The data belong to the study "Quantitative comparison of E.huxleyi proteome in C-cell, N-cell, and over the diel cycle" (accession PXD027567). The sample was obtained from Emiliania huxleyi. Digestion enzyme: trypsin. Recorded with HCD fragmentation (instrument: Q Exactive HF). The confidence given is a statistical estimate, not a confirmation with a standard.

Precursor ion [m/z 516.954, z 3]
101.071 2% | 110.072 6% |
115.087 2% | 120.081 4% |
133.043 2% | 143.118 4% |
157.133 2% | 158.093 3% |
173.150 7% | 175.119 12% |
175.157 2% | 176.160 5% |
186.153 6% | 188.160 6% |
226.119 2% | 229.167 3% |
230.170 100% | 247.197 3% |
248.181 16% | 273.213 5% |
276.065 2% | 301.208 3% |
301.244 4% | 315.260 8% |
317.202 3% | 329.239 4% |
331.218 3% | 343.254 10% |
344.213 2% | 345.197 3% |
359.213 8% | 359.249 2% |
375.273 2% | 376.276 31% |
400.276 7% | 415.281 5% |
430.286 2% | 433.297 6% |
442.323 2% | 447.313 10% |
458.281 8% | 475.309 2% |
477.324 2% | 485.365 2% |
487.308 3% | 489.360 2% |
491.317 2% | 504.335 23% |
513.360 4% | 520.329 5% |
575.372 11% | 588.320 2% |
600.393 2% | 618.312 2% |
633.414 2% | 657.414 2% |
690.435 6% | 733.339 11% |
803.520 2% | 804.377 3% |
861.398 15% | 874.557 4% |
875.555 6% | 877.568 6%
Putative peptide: (+229.16)-EVC(+57.02)DAGLAGAK(+229.16)
Confidence: confident
Cleavages seen: 10 of 10; Observed mass: 1547.840 Da
Ions assigned: 133.043: Imm-C(cam) | 230.170: intact tag | 331.218: a1 | 359.213: b1 | 359.249: y1-NH3 | 376.276: y1 | 430.286: a2 | 447.313: y2 | 458.281: b2 | 487.308: y3-NH3 | 504.335: y3 | 575.372: y4 | 618.312: b3 | 733.339: b4 | 804.377: b5 | 861.398: b6